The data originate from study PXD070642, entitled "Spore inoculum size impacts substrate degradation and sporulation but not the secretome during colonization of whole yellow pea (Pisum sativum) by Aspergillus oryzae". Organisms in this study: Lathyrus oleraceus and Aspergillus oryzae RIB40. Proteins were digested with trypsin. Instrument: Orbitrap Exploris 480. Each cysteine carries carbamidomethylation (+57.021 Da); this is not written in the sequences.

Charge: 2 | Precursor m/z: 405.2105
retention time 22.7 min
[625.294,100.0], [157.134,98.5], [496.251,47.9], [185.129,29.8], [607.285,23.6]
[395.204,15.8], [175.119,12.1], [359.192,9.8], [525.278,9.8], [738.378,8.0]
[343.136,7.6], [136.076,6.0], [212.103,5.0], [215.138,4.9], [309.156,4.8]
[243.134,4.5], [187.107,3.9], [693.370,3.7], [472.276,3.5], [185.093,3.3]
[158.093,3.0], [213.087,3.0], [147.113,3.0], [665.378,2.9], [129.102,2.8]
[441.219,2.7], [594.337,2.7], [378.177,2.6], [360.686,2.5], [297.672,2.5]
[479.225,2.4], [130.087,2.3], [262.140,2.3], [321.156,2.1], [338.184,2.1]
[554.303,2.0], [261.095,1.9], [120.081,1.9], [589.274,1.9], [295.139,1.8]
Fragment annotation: 136.076 -> imm Y, 157.134 -> a2, 158.093 -> y1-NH3, 175.119 -> y1, 185.129 -> b2, 215.138 -> internal LE-CO, 243.134 -> internal LE, 321.156 -> y2-NH3, 338.184 -> y2, 360.686 -> y6-H2O^2+, 378.177 -> y3-NH3, 395.204 -> y3, 479.225 -> y4-NH3, 496.251 -> y4, 607.285 -> y5-H2O, 625.294 -> y5, 738.378 -> y6
Matches:
  ALETGYR [0.99]
Modified residues: none
Intensity explained: 81%
Cleavages seen: 6 of 6
Measured neutral mass: 808.406 Da
Order not fixed by the main ion series: none